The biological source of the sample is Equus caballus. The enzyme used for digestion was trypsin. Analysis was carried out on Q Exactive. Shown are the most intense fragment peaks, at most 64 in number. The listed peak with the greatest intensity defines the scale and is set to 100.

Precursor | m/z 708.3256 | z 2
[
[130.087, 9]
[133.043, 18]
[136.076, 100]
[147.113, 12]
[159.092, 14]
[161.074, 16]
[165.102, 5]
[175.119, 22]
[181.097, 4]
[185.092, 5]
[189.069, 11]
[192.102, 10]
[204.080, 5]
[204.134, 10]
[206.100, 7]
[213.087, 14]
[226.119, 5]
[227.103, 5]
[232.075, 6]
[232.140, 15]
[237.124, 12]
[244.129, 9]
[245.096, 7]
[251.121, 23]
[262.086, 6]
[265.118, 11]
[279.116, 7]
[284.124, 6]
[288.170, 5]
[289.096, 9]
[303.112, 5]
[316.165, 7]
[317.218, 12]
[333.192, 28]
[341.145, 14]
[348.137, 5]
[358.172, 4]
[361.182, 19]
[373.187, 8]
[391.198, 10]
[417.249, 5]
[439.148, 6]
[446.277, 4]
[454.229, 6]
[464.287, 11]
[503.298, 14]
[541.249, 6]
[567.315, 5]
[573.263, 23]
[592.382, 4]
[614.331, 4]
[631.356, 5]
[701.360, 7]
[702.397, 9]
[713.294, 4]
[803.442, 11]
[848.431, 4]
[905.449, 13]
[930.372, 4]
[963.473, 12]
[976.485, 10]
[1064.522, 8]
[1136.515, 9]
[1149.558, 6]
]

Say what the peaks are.
130.087 [y1-NH3]; 133.043 [imm C(cam)]; 136.076 [imm Y]; 147.113 [y1]; 159.092 [imm W]; 161.074 [a2]; 189.069 [b2]; 316.165 [y2-NH3]; 333.192 [y2]; 358.172 [TAQG internal]; 446.277 [y3]; 503.298 [y4]; 614.331 [y5-NH3]; 631.356 [y5]; 702.397 [y6]; 803.442 [y7]; 963.473 [y8]; 1064.522 [y9]

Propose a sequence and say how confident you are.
{"GMYTC[+57.0215]TAQGIWK": "confident, 99%"}

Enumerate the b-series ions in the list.
b2.

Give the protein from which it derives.
Complement C1r subcomponent (C1R, F6Z5L1), residues 426 to 437.